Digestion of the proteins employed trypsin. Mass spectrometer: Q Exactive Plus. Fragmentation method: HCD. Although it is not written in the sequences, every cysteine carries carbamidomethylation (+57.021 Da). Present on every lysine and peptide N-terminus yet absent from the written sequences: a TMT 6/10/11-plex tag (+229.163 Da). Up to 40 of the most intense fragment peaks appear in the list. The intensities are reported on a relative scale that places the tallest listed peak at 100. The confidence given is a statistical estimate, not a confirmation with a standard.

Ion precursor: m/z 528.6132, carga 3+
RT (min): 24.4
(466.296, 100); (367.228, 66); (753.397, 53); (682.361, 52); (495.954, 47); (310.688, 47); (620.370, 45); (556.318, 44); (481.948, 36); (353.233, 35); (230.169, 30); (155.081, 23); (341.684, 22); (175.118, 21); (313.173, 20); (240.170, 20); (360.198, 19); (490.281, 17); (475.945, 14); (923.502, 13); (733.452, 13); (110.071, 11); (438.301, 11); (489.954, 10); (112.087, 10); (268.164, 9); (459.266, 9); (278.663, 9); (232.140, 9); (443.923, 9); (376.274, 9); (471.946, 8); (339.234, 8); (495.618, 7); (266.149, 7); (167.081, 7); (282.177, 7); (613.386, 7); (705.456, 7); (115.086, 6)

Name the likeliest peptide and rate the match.
1. HVPGIAGS[Phospho]PVQGR	0.99

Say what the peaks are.
- imm(H), 110.071
- imm(R-NH3), 112.087
- int. PG, 155.081
- y1, 175.118
- cleaved tag, 230.169
- y2, 232.140
- int. PGI, 268.164
- y5²⁺, 278.663
- b3²⁺, 282.177
- b4²⁺, 310.688
- y6-H3PO4²⁺, 313.173
- a1, 339.234
- y7-H3PO4²⁺, 341.684
- y3, 360.198
- b1, 367.228
- a2, 438.301
- y4, 459.266
- b2, 466.296
- precursor-H3PO4³⁺, 495.954
- y5, 556.318
- b4, 620.370
- y7-H3PO4, 682.361
- a5, 705.456
- b5, 733.452
- y8-H3PO4, 753.397
- y10-H3PO4, 923.502

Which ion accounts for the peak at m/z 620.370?
m/z 620.370 is due to b4, that is, the first 4 residues (HVPG), charge 1+.

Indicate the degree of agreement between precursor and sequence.
Error in ppm: -0.4 (calculated m/z 528.6134).

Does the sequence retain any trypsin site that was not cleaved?
Zero missed sites.